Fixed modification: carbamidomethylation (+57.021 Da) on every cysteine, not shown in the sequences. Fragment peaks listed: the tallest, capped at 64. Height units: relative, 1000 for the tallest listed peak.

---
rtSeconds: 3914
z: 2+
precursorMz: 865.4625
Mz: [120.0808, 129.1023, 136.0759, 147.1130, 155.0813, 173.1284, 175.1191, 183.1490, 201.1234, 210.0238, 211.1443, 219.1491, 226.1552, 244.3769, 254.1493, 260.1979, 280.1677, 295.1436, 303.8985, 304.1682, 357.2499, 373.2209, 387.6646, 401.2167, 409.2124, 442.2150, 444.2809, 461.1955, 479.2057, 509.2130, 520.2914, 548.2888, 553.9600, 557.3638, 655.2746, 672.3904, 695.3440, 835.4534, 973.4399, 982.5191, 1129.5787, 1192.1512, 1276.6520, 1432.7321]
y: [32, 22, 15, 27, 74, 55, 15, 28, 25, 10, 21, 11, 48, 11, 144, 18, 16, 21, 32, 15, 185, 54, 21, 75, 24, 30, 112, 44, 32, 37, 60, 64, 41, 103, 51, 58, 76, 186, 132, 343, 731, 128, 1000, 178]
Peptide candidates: {"SLPGVFFFYDLSPIK": "99%"}
Mods: none
Error: -1.3 ppm
Bond coverage: 12 of 14
Source protein: Endoplasmic reticulum vesicle transporter C-terminal domain-containing protein (PPAR00522_LOCUS20049, A0A7S0VPR8)
Position in protein: 321-335
Measured neutral mass: 1728.910 Da
Residues whose order the peaks leave open: S1-L2, G4-V5
Identified fragments:
  147.1130 y1 +K
  260.1979 y2 +I
  357.2499 y3 +P
  444.2809 y4 +S
  557.3638 y5 +L
  672.3904 y6 +D
  835.4534 y7 +Y
  982.5191 y8 +F
  1129.5787 y9 +F
  1276.6520 y10 +F
  1432.7321 y12 +GV
  201.1234 b2 +SL
  129.1023 y1-H2O
  280.1677 b3-H2O
  173.1284 a2
  155.0813 PG internal
  183.1490 LP-CO internal
  211.1443 LP internal
  254.1493 PGV internal
  295.1436 FF internal
  401.2167 PGVF internal
  548.2888 PGVFF internal
  120.0808 F immonium
  136.0759 Y immonium

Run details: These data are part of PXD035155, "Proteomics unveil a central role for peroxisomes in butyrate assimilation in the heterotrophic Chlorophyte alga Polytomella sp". The sample material stems from Polytomella sp. SAG 198.80. The proteins had been digested by trypsin. MS instrument: Q Exactive HF.